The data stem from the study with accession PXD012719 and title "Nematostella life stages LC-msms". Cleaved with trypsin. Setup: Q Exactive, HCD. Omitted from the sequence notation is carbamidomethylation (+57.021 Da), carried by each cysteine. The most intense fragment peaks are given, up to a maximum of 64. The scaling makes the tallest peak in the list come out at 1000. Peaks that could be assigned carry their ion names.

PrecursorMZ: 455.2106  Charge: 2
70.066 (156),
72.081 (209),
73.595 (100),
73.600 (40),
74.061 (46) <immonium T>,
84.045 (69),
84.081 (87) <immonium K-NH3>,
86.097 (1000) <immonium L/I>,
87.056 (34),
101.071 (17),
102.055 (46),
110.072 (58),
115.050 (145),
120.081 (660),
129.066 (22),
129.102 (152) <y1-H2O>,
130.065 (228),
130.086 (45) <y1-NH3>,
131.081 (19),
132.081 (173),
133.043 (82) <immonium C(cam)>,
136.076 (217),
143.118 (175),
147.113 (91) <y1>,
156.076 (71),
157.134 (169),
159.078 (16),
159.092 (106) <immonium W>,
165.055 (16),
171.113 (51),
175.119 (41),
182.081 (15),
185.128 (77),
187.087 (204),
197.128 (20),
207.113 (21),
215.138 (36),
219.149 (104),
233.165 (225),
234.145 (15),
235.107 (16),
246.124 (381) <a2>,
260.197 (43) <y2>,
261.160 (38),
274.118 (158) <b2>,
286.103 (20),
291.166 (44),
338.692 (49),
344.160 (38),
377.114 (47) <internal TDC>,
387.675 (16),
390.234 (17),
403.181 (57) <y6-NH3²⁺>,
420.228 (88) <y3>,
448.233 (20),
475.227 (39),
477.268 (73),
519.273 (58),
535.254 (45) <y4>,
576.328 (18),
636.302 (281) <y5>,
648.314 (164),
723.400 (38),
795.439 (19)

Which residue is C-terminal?
That is lysine (K).

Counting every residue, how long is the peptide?
7 residues.

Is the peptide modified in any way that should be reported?
The answer is no.

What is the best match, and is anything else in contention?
{"SWTDCLK": 0.95}